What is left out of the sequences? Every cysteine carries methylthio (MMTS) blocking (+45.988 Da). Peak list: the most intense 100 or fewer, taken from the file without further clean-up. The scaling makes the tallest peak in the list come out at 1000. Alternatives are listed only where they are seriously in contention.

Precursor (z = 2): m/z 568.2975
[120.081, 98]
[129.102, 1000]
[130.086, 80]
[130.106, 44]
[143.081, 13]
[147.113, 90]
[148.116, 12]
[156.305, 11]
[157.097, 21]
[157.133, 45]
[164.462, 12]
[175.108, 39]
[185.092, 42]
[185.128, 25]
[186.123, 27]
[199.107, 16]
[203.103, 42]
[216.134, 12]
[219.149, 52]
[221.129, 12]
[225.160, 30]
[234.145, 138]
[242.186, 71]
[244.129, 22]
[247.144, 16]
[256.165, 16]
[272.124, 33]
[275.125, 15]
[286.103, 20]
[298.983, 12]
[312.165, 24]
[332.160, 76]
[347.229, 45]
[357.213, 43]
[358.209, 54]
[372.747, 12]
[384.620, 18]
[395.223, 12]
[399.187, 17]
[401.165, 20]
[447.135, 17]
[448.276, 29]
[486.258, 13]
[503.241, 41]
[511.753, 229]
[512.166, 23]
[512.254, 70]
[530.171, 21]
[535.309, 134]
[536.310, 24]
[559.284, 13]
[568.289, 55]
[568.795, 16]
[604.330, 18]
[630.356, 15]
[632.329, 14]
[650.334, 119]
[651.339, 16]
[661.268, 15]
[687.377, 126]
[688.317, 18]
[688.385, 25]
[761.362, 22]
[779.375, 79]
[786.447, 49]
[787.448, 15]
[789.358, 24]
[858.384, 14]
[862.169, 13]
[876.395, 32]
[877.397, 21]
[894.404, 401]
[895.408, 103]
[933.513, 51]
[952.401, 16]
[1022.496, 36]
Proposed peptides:
#1 LKDEN[Deamidated]STLSK, probability 0.90
Theoretical neutral mass: 1134.5768 Da
Precursor error: +3.2 ppm
Bond coverage: 9 of 9
Precursor neutral mass: 1134.580 Da
Order not fixed by the main ion series: none
Matched peaks:
* 147.113 = y1+
* 234.145 = y2+
* 347.229 = y3+
* 448.276 = y4+
* 535.309 = y5+
* 650.334 = y6+
* 779.375 = y7+
* 894.404 = y8+
* 1022.496 = y9+
* 511.753 = y9++
* 242.186 = b2+
* 357.213 = b3+
* 486.258 = b4+
* 688.317 = b6+
* 789.358 = b7+
* 129.102 = y1-H2O+
* 130.086 = y1-NH3+
* 216.134 = y2-H2O+
* 632.329 = y6-H2O+
* 761.362 = y7-H2O+
* 876.395 = y8-H2O+
* 503.241 = y9-NH3++
* 225.160 = b2-NH3+
* 559.284 = parent-H2O++
* 244.129 = int KD
* 447.135 = int DEN[Deamidated]S
* 130.106 = y1-H2O+ 13C
* 148.116 = y1+ 13C
* 512.254 = y9++ 13C
* 536.310 = y5+ 13C
* 651.339 = y6+ 13C
* 877.397 = y8-H2O+ 13C
* 895.408 = y8+ 13C

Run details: Organism: Marchantia polymorpha. Enzyme: trypsin. The measurements used Orbitrap Exploris 480 as the mass spectrometer and HCD for fragmentation.